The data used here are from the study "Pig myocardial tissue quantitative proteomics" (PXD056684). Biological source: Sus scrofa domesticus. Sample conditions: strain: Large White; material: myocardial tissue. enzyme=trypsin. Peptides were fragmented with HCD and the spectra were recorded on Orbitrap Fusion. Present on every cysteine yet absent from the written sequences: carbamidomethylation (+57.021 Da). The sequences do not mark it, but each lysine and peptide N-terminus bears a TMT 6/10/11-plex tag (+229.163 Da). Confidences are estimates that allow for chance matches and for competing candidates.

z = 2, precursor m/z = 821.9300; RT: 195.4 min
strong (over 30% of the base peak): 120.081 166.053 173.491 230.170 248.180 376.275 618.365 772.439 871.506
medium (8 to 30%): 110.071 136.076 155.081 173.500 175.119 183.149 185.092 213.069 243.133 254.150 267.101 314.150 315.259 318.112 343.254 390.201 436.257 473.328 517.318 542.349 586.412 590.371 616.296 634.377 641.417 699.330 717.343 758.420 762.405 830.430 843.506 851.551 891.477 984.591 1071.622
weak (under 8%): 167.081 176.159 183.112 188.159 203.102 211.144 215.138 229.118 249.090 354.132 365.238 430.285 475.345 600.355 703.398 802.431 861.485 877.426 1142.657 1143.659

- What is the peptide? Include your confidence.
  LSSTPGVISAFSTM(+15.99) (0.99)

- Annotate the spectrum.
  intact tag 230.170
imm. F 120.081
b4 618.365
b7 871.506
b6 772.439
y1 166.053
y2 267.101
b8 984.591
b1 343.254
b9 1071.622
a4 590.371
b3 517.318
int(PGV) 254.150
a1 315.259
y2-18 249.090
b2 430.285
b10 iso1 1143.659
y2-64 203.102
b10 1142.657
b4-18 600.355
y3 354.132

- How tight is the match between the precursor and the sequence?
  That is an error of -2.0 ppm, since the calculated m/z is 821.9316.

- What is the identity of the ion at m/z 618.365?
  At m/z 618.365 the ion is b4, which denotes the first 4 residues (LSST), charge 1+.